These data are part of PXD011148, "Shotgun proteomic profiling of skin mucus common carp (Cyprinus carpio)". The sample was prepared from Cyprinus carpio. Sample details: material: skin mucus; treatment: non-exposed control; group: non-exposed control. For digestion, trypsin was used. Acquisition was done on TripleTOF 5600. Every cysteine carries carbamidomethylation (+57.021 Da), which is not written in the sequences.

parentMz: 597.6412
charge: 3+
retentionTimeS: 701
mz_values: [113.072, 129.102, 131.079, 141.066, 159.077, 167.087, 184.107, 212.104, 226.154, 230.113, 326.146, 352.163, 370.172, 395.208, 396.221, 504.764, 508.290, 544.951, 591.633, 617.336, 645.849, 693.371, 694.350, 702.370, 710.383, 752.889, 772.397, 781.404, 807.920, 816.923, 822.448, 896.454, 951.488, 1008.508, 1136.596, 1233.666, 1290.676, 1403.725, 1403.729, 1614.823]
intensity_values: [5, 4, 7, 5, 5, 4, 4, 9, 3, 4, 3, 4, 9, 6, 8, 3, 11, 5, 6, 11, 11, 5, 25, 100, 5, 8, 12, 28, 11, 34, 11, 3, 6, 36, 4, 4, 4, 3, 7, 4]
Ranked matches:
1. ASAASEQPFLCKEPKK [60%]
Matched peaks:
129.102: y1-H2O
131.079: a2
141.066: b2-H2O
159.077: b2
212.104: b3-H2O
226.154: int. PK
230.113: b3
370.172: b5-H2O
544.951: y14^3
591.633: parent-H2O^3
693.371: y11-H2O^2
702.370: y11^2
772.397: y6-NH3
781.404: y13^2
807.920: y14-H2O^2
816.923: y14^2
1403.729: y11
1614.823: y14-H2O